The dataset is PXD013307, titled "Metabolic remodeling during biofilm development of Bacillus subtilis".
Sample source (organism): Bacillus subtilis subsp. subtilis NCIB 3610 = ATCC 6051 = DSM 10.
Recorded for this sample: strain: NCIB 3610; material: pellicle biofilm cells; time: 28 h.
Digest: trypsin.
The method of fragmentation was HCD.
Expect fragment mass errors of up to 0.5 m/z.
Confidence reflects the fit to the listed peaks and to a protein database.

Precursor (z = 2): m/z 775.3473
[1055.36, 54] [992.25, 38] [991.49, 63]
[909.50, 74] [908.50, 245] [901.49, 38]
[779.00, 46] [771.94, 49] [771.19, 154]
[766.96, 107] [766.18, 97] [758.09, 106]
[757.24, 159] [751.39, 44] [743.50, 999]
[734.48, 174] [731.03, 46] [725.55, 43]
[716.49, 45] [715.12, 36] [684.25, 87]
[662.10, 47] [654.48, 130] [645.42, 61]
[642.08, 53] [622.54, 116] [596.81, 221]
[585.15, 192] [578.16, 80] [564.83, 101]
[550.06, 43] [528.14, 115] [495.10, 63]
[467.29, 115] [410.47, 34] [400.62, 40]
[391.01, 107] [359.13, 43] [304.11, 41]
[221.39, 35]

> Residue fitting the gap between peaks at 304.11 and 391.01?
With a residue mass of 87.03, serine (S) matches the gap of 86.90.

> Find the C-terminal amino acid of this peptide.
Arginine, i.e. R.

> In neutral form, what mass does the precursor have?
Neutral mass: 1548.680 Da; formula: (m/z − 1.00728) × 2.

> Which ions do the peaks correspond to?
304.11 y2 | 391.01 y3 | 528.14 y4 | 585.15 y5 | 684.25 y6 | 771.19 y7 | 908.50 y8 | 1055.36 y9 | 596.81 y10^2+ | 654.48 y11^2+ | 495.10 b4 | 642.08 b5 | 766.18 parent-H2O^2+ | 909.50 y8 isotope

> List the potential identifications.
IEDHM[+15.9949]HSVGHSER 0.99

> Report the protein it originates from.
Valine--tRNA ligase (valS, Q05873), residues 339 to 351.